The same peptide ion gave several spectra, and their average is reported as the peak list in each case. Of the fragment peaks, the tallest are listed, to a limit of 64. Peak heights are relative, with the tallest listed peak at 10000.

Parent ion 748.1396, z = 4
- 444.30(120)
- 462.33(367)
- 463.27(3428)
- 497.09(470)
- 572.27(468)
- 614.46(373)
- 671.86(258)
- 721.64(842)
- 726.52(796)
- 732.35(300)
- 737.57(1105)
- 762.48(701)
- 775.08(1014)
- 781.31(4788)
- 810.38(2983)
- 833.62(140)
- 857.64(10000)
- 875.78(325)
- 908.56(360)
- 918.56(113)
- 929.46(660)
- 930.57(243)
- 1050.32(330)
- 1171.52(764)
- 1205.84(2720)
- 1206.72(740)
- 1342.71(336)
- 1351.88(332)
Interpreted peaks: 463.27 y3 +DGK[iTRAQ4plex], 762.48 y6 +LSV, 833.62 y7 +A, 775.08 y13^2, 781.31 b6, 614.46 b10^2, 1342.71 b11 +D, 671.86 b11^2, 721.64 b12^2 +V, 857.64 b13^2 +K[iTRAQ4plex], 908.56 y16-H2O^2, 1205.84 b21-H2O^2
Suggested sequence: [iTRAQ4plex]-YDSTLGIFDADVK[iTRAQ4plex]PSGDSALSVDGK[iTRAQ4plex]
Chance of being right: 0.90
Alternatives: none found
Molecular formula: C123[13C]9H209N30[15N]3O45; Calculated mass: 2988.5293 Da; Intensity explained: 71%; Bonds covered: 8 of 24; Stretches of unproven order: Y1-G6, I7-A10, P14-S18, L20-V22, D23-K25

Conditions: The biological material was derived from Arabidopsis thaliana. Which fragmentation method? CID. The fragment scans are low resolution (about ±0.5 m/z).